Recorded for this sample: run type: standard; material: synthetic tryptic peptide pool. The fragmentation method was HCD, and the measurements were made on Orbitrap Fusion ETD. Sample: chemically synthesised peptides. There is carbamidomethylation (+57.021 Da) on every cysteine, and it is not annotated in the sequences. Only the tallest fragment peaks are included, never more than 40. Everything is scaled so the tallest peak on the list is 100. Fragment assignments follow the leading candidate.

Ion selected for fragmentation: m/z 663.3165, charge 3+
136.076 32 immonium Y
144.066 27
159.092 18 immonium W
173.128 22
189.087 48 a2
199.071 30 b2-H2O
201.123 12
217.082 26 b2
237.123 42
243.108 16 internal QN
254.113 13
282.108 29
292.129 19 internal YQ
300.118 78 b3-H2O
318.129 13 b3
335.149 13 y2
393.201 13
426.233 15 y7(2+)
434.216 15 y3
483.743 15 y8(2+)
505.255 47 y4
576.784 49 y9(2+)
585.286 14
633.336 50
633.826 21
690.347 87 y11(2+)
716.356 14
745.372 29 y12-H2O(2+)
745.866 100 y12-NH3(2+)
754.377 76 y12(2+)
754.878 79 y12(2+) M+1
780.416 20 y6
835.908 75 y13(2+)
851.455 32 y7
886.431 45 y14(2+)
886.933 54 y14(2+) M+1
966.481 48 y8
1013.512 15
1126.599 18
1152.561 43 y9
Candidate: DTTYQNLWDAFKAVCR
Match probability: 0.99
Mass error: +0.9 ppm; Share of listed intensity explained: 79%; Cleavages seen: 11 of 15